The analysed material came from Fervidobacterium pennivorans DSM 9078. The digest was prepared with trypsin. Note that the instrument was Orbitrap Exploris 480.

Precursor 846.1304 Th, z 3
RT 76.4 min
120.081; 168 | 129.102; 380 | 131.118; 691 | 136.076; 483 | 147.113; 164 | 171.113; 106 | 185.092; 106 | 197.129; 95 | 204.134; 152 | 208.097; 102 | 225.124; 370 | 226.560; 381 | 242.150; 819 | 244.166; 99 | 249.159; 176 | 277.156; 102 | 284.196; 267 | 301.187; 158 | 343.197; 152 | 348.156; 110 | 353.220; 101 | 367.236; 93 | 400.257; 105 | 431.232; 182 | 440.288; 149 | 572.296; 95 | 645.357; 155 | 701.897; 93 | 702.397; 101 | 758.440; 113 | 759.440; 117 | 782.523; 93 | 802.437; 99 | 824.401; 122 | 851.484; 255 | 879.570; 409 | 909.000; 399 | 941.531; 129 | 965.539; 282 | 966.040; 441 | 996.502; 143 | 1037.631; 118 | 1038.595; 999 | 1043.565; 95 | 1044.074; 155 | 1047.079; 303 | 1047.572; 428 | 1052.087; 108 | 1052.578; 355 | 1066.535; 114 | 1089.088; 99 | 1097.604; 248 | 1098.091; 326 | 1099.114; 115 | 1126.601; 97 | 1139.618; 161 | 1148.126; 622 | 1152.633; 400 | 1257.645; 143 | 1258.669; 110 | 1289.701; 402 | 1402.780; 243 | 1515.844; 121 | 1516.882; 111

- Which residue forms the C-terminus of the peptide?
  Lysine, i.e. K.

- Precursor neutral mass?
  By the relation M = (m/z − 1.00728) × 3, M is 2535.369 Da.

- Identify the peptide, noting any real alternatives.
  LQTTYIDSVILHNPPREILEGK
Certainty: secure, 99%
Also possible: none close

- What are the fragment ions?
  m/z 129.102: y1-H2O
m/z 136.076: imm. Y
m/z 147.113: y1
m/z 204.134: y2
m/z 225.124: b2-NH3
m/z 242.150: b2
m/z 249.159: internal YI-CO
m/z 277.156: internal YI
m/z 343.197: b3
m/z 645.357: y11++
m/z 701.897: y12++
m/z 702.397: y12++ isotope
m/z 758.440: y13++
m/z 851.484: y15++
m/z 909.000: y16++
m/z 941.531: y8
m/z 965.539: y17++
m/z 966.040: y17++ isotope
m/z 1038.595: y9
m/z 1047.079: y18++
m/z 1047.572: y18++ isotope
m/z 1089.088: y19-NH3++
m/z 1097.604: y19++
m/z 1139.618: y20-NH3++
m/z 1148.126: y20++
m/z 1152.633: y10
m/z 1289.701: y11
m/z 1402.780: y12
m/z 1515.844: y13
Looks chimeric with: LGIM[Oxidation]PPVRDSGDLEGTPGIVIVGPK, 3+, precursor 845.13. Ions: b2 171.113, y2 244.166, b3 284.196, y3 301.187, y4 400.257, b4 431.232, y9 879.570, y11 1037.631